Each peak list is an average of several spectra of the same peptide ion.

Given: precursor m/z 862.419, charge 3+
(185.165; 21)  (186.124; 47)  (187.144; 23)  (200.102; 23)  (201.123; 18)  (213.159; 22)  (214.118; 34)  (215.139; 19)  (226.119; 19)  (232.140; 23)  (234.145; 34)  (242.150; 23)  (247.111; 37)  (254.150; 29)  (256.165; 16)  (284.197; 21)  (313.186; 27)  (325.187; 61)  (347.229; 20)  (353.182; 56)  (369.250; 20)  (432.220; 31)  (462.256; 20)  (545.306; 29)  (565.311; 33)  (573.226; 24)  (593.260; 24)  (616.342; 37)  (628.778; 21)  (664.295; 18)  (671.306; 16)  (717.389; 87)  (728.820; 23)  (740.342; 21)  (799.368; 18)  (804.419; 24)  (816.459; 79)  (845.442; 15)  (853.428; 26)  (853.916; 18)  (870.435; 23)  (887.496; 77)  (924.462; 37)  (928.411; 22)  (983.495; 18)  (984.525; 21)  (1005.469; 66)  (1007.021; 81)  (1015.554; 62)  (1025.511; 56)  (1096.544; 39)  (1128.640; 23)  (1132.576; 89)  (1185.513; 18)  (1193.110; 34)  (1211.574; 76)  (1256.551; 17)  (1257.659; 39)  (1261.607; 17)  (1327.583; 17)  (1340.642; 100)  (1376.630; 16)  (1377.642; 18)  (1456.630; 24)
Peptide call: ERQEQQEQEAAELQ(deam)AVTAIAEGR [0.99]
Modifications: deamidation on Q14
Molecular formula: C105H173N33O43
Monoisotopic mass: 2584.2365 Da
Intensity explained: 29%
Organism: Escherichia coli
Ions assigned: 232.14 [y2], 256.17 [internal AIA], 432.22 [y4], 545.31 [y5], 565.31 [y11++], 593.26 [b9++], 616.34 [y6], 628.78 [b10++], 664.30 [b11++], 671.31 [b5], 717.39 [y7], 728.82 [b12++], 799.37 [b6], 816.46 [y8], 887.50 [y9], 928.41 [b7], 1185.51 [b9], 1256.55 [b10], 1327.58 [b11], 1456.63 [b12]

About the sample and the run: In terms of species, the sample is from Escherichia coli. Fragmentation by HCD.